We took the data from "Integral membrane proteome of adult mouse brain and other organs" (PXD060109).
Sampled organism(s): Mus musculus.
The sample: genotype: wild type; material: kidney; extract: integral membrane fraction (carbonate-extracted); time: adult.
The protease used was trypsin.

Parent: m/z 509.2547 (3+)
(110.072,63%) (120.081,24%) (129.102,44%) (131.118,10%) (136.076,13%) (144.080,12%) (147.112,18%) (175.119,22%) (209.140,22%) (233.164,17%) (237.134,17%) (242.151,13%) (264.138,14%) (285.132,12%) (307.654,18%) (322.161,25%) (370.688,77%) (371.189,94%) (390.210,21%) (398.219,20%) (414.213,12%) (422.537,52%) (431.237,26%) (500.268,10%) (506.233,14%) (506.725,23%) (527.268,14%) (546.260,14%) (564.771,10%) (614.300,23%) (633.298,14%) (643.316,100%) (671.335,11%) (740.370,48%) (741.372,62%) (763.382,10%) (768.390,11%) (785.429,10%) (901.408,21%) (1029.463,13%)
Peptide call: LFHVQGTESHNTR, very strong, 99%
Modifications: none
Molecular formula: C65H100N22O21
Calculated monoisotopic mass: 1524.7433 Da
Error: -0.7 ppm
Bonds covered: 8 of 12
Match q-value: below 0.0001
From protein: Villin-like protein (Vill, Q91YD6)
Observed mass: 1524.742 Da
Annotation:
110.072 Imm-H
120.081 Imm-F
175.119 y1+
233.164 a2+
264.138 y4++
307.654 y5++
390.210 y3+
398.219 b3+
422.537 y11+++
506.233 y9-H2O++
506.725 y9-NH3++
527.268 y4+
564.771 y10++
614.300 y5+
633.298 y11++
763.382 p++
901.408 y8+
1029.463 y9+